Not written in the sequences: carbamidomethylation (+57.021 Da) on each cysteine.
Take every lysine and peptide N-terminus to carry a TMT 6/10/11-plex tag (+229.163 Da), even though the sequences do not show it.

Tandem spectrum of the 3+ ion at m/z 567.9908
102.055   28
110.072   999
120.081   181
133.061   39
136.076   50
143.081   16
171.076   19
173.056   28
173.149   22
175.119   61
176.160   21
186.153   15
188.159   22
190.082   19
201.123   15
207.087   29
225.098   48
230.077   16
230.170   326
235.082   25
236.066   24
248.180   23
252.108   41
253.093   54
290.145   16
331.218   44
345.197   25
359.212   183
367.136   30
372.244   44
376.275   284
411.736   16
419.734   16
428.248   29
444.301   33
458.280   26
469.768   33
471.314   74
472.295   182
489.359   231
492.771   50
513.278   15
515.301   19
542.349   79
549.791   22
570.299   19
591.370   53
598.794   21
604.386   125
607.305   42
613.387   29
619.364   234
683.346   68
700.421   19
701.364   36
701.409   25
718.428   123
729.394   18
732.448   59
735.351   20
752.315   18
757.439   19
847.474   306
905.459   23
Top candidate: ELFLDHNDLK
Estimated confidence: 99%
Mods: only the fixed ones
Molecular formula: C72[13C]8H126N16[15N]2O22
Calculated monoisotopic mass: 1700.9503 Da
Precursor mass error: +0.1 ppm
Matched intensity: 79%
Bond coverage: 9 of 9
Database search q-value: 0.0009
Protein: Extracellular matrix protein 2 (ECM2, O94769)
Protein positions: 612-621
Residues the ladder does not order: none
Peak annotations: 376.275 y1, 489.359 y2, 604.386 y3, 718.428 y4, 428.248 y5^2, 359.212 b1, 472.295 b2, 619.364 b3, 732.448 b4, 847.474 b5, 492.771 b6^2, 549.791 b7^2, 607.305 b8^2, 700.421 y4-H2O, 701.409 y4-NH3, 419.734 y5-NH3^2, 598.794 b8-NH3^2, 331.218 a1, 444.301 a2, 591.370 a3, 225.098 int(DH-CO), 230.077 int(ND), 252.108 int(HN), 253.093 int(DH), 367.136 int(DHN), 102.055 imm. E, 110.072 imm. H, 120.081 imm. F, 230.170 intact tag

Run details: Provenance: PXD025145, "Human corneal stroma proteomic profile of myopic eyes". Organism of origin: Homo sapiens. The sample: run type: fraction series; material: corneal stroma tissue (surgical lenticule); clinical group: myopia; tmt channels: low myopia (3 pools) and high myopia (3 pools); fraction: fraction 5. The peptides result from digestion with trypsin. Instrument = Q Exactive; fragmentation = HCD.